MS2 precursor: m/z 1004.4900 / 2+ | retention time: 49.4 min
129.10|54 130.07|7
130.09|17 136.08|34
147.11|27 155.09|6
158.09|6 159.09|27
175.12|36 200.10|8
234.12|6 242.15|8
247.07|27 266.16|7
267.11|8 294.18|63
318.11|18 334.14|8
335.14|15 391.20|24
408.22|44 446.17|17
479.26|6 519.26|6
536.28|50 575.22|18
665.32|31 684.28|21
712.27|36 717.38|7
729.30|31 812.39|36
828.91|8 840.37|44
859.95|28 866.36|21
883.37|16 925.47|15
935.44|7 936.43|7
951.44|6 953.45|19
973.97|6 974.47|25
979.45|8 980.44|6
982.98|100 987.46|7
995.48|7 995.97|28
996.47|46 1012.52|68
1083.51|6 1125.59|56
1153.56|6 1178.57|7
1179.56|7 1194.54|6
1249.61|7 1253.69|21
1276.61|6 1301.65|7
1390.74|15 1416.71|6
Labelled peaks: [(147.11, "y1 +K"), (294.18, "y2 +F"), (408.22, "y3 +N"), (479.26, "y4 +A"), (536.28, "y5 +G"), (665.32, "y6 +E"), (812.39, "y7 +F"), (925.47, "y8 +L"), (1012.52, "y9 +S"), (1125.59, "y10 +I"), (717.38, "y12 2+ +HK(+43.01)"), (247.07, "b2 +MD"), (318.11, "b3 +A"), (446.17, "b4 +Q"), (575.22, "b5 +E"), (712.27, "b6 +H"), (883.37, "b7 +K(+43.01)"), (996.47, "b8 +I"), (1083.51, "b9 +S"), (129.10, "y1-H2O"), (130.09, "y1-NH3"), (391.20, "y3-NH3"), (519.26, "y5-NH3"), (1416.71, "y12-NH3"), (866.36, "b7-NH3"), (1178.57, "b10-H2O"), (1179.56, "b10-NH3"), (684.28, "a6"), (995.48, "parent-H2O 2+"), (995.97, "parent-NH3 2+"), (200.10, "int. AQ"), (267.11, "int. EH"), (334.14, "int. FEG")]
First choice: MDAQEHK(+43.01)ISLFEGANFK 90%
Modifications: carbamylation on K7
Monoisotopic mass: 2006.9520 Da
Share of listed intensity explained: 61%
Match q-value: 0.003
From protein: Beta-crystallin B1 (CRYBB1, P53674)
Residues: 144-160
Species: Homo sapiens
Observed mass: 2006.965 Da
Stretches of unproven order: M1-D2

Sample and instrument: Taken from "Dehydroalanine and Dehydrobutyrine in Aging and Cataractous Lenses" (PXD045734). Species sampled: Homo sapiens. The sample: material: lens fiber cells; extract: urea-soluble fraction; lens region: inner nucleus. Enzymatic digestion was performed using trypsin. Run on Q Exactive, fragmented with HCD.